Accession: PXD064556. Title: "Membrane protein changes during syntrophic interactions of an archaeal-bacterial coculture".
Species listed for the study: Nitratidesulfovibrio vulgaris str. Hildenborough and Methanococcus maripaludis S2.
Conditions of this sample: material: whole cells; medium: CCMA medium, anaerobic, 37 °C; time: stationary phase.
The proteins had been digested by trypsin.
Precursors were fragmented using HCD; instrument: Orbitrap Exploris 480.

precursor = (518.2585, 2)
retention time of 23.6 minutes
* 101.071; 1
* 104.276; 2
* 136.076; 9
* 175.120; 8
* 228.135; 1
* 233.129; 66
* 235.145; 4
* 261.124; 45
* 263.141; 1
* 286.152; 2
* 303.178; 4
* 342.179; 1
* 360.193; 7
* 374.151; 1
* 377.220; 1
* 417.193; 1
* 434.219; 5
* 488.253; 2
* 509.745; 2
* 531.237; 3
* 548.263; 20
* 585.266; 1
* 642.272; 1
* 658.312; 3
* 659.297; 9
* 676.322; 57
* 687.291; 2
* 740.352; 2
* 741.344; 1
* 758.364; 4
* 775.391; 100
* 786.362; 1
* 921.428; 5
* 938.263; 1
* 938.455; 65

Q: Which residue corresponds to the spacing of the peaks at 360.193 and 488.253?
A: The two peaks differ by 128.060; this matches glutamine (Q), residue mass 128.059.

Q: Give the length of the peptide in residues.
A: The peptide has 8 residues.

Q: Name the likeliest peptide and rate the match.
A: PYVQNMQR
Probability: 99%

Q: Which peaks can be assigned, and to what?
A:
101.07,imm. Q
136.08,imm. Y
175.12,y1
228.14,VQ internal
233.13,a2
235.15,YV-CO internal
261.12,b2
263.14,YV internal
286.15,y2-NH3
303.18,y2
342.18,b3-H2O
360.19,b3
374.15,QNM internal
417.19,y3-NH3
434.22,y3
488.25,b4
509.75,precursor-NH3^2+
531.24,y4-NH3
548.26,y4
585.27,b5-NH3
659.30,y5-NH3
676.32,y5
758.36,y6-NH3
775.39,y6
921.43,y7-NH3
938.46,y7

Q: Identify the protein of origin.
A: OmpA family protein (DVU_1422, Q72C62, Nitratidesulfovibrio vulgaris), residues 144 to 151.

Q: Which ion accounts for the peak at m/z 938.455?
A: The peak at m/z 938.455 comes from y7, that is, the last 7 residues (YVQNMQR), charge 1+.